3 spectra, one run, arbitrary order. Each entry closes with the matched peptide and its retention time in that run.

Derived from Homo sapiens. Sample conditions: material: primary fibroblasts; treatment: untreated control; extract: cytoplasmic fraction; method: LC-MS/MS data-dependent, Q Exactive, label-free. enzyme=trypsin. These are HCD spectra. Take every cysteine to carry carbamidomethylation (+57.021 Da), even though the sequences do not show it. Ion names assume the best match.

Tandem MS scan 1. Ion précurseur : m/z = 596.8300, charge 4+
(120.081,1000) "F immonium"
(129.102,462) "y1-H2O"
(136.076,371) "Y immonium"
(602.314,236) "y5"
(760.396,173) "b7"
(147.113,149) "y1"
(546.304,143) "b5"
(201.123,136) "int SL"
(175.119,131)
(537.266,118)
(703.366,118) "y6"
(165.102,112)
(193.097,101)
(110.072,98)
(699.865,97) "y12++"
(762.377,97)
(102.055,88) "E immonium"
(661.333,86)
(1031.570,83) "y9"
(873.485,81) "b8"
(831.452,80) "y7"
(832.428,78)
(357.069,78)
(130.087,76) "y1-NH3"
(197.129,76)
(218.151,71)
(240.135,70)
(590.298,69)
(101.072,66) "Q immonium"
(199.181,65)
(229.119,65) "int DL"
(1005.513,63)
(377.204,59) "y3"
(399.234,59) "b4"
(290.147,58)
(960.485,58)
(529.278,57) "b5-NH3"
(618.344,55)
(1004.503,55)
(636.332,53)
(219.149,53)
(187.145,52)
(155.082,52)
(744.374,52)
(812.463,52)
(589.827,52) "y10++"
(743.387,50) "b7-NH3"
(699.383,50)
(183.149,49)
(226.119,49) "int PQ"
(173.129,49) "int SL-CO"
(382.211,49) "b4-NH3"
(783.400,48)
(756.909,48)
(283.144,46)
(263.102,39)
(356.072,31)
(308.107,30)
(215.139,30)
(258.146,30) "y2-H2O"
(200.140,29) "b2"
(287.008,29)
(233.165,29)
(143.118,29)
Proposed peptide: KAAQFVDLLGYFSLKTPQTEK
Assignment confidence: very strong
Competing matches: none
Likely interfering peptide: LRFEDTLEFVGFDAK, 3+, precursor 596.31. Ions: 218.15 y2, 537.27 y5, 636.33 y6, 661.33 b5, 762.38 b6, 783.40 y7, 1004.50 b8
Eluted at 189.9 min

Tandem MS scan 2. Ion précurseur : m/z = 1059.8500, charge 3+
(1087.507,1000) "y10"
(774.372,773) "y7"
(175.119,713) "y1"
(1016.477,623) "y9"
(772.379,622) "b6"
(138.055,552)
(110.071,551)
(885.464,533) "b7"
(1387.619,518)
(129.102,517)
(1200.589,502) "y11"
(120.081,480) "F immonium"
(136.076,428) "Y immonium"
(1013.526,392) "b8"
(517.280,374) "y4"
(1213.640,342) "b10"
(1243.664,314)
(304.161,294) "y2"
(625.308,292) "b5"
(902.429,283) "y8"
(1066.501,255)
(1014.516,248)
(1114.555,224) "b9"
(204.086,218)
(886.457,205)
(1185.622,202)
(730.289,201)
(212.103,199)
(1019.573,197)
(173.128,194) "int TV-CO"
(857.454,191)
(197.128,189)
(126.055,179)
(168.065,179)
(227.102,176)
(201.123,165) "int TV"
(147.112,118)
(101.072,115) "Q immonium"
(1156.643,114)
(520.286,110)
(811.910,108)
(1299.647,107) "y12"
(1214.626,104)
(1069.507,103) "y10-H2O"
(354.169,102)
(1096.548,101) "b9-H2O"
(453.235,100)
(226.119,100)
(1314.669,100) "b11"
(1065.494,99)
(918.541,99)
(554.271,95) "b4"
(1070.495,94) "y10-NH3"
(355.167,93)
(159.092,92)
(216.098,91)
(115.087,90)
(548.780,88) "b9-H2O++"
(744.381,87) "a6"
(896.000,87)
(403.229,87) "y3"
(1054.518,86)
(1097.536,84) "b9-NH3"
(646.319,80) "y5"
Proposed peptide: RSYFAFLQTVTGSGM(ox)SEVIANQGAENVER
Assignment confidence: very strong
Competing matches: none
Eluted at 175.9 min

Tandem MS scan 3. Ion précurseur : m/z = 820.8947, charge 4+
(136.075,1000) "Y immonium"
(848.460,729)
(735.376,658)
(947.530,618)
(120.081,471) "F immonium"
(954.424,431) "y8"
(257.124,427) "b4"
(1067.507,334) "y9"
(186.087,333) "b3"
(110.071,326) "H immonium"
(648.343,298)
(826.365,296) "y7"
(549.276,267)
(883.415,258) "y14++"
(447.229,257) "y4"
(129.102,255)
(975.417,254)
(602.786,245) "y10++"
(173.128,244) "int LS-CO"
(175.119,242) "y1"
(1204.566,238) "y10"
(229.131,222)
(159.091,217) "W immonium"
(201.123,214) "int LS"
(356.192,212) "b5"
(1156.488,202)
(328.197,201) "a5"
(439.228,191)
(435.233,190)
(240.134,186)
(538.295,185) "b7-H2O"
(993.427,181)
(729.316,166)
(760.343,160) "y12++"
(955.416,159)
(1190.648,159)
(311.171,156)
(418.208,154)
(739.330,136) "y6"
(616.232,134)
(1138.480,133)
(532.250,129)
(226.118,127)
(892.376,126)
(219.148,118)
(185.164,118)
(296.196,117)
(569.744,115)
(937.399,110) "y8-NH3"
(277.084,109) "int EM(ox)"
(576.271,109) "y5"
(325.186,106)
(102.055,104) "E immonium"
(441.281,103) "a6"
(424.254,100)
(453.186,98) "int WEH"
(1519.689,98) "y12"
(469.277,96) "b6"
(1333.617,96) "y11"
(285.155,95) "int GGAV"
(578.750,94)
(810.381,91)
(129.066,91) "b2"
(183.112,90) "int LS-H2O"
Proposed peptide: AGGAVLSILDEM(ox)ENVFVWEHLQSYEGQSR
Assignment confidence: very strong
Competing matches: none
Eluted at 224.4 min